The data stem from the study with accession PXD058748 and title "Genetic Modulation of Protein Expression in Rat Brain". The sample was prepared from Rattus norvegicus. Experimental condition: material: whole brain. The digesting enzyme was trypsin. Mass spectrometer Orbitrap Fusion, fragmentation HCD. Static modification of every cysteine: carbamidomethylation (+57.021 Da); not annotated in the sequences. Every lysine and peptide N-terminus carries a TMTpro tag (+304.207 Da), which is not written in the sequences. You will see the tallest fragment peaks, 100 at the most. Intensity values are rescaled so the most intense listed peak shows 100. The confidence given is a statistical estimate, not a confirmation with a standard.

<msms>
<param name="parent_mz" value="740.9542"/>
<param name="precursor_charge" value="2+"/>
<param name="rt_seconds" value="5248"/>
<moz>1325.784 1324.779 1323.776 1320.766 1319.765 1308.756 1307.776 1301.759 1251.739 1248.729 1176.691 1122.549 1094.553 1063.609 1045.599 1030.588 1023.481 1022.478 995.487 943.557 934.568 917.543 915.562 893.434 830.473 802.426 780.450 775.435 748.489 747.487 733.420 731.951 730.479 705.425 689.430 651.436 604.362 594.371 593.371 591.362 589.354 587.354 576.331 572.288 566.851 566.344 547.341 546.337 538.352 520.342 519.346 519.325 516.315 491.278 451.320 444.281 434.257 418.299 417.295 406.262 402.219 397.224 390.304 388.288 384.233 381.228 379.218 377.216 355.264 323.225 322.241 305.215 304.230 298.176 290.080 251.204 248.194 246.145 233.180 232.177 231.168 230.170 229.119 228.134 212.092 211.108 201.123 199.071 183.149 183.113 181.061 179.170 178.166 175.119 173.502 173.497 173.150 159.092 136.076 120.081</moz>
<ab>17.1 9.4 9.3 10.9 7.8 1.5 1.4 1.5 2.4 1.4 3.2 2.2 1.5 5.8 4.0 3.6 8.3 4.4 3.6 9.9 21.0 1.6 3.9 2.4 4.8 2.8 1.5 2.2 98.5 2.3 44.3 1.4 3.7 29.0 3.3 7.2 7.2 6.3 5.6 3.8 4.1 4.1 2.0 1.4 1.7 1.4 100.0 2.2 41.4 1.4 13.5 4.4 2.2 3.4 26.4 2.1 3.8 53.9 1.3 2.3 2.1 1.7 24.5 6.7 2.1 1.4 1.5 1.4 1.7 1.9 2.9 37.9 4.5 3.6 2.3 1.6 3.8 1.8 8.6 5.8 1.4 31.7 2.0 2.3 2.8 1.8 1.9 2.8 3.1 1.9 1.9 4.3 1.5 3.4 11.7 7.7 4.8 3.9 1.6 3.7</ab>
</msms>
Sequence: LEWPLSK
Probability correct: 99%
Formula: C58[13C]14H115N11[15N]4O17
Mass error: -0.5 ppm
Intensity explained: 65%
Cleavages seen: 6 of 6
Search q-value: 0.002
Order not fixed by the main ion series: none
Peaks accounted for: 159.092 immonium W; 183.113 LS-H2O internal; 201.123 LS internal; 298.176 PLS internal; 305.215 intact tag; 390.304 a1; 397.224 WPL internal; 418.299 b1; 451.320 y1; 519.346 a2; 520.342 y2-H2O; 538.352 y2; 547.341 b2; 651.436 y3; 705.425 a3; 730.479 y4-H2O; 731.951 parent-H2O^2; 733.420 b3; 748.489 y4; 830.473 b4; 915.562 a5; 917.543 y5-NH3; 934.568 y5; 943.557 b5; 1030.588 b6; 1045.599 y6-H2O; 1063.609 y6